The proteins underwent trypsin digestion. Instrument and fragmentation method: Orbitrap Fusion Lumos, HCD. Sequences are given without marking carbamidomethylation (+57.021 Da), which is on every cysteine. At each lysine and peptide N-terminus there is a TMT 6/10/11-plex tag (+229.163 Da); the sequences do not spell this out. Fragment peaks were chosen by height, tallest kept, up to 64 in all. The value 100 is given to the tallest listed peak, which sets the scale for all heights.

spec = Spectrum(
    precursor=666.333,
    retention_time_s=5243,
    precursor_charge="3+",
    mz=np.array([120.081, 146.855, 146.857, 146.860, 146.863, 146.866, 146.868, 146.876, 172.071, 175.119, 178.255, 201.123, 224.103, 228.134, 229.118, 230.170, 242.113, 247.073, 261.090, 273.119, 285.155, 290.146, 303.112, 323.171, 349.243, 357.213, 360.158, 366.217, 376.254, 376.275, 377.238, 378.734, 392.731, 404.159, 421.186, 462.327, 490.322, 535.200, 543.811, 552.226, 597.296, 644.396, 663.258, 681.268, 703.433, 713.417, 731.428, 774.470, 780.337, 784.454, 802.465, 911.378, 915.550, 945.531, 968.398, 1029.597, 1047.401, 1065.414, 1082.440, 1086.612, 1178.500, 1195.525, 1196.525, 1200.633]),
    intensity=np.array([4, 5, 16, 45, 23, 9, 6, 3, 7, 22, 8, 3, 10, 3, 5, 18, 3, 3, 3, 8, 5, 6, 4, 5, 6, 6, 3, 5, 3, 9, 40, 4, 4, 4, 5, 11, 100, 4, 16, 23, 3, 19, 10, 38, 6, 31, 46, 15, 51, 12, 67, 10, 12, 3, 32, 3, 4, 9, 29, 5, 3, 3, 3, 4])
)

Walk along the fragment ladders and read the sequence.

Neutral precursor mass: 1995.977 Da, from m/z 666.333 at charge 3+.

y series read C-terminus first; origin at water plus a proton (19.018):
y1 175.119: +156.101 = R
y2 290.146: +115.027 = D
y3 421.186: +131.040 = M
y4 552.226: +131.040 = M
y5 681.268: +129.042 = E
y6 780.337: +99.069 = V
y7 911.378: +131.041 = M
y8 968.398: +57.020 = G
y9 1082.440: +114.042 = N
y10 1195.525: +113.085 = L/I
Gap between the last y ion and the whole peptide (MH+): 801.46 = an unassigned stretch

Beginning at a proton (1.007), read the b ions from the N-terminus:
b1 377.238: +376.231 = F with the terminal +229.16
b2 490.322: +113.084 = L/I
b4 644.396: +154.074 = a gap that could be G + P
b5 731.428: +87.032 = S
b6 802.465: +71.037 = A
b7 915.550: +113.085 = L/I
b8 1029.597: +114.047 = N
b9 1086.612: +57.015 = G

Putting the steps together: FL<gap 154.074>SALNGMVEMMDR. This is not a full sequence. Leu and Ile weigh the same, so both are written L.

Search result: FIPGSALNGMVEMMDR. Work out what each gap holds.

Gap 154.074 -> PG (154.074)
The peptide's calculated mass is 1995.978 Da.

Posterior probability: 99%
Peak assignments: 175.119 y1 +R; 290.146 y2 +D; 421.186 y3 +M; 552.226 y4 +M; 681.268 y5 +E; 780.337 y6 +V; 911.378 y7 +M; 968.398 y8 +G; 1082.440 y9 +N; 1195.525 y10 +L; 377.238 b1 +F; 490.322 b2 +I; 644.396 b4 +PG; 731.428 b5 +S; 802.465 b6 +A; 915.550 b7 +L; 1029.597 b8 +N; 1086.612 b9 +G; 273.119 y2-NH3; 404.159 y3-NH3; 535.200 y4-NH3; 663.258 y5-H2O; 1065.414 y9-NH3; 1178.500 y10-NH3; 713.417 b5-H2O; 784.454 b6-H2O; 1200.633 b10-NH3; 349.243 a1; 462.327 a2; 703.433 a5; 774.470 a6; 172.071 internal NG; 201.123 internal VE-CO; 224.103 internal PGS-H2O; 228.134 internal LN; 229.118 internal VE; 242.113 internal PGS; 247.073 internal MD; 261.090 internal EM; 285.155 internal LNG; 303.112 internal NGM; 360.158 internal MVE; 120.081 imm(F); 230.170 tag ion; 1196.525 y10 13C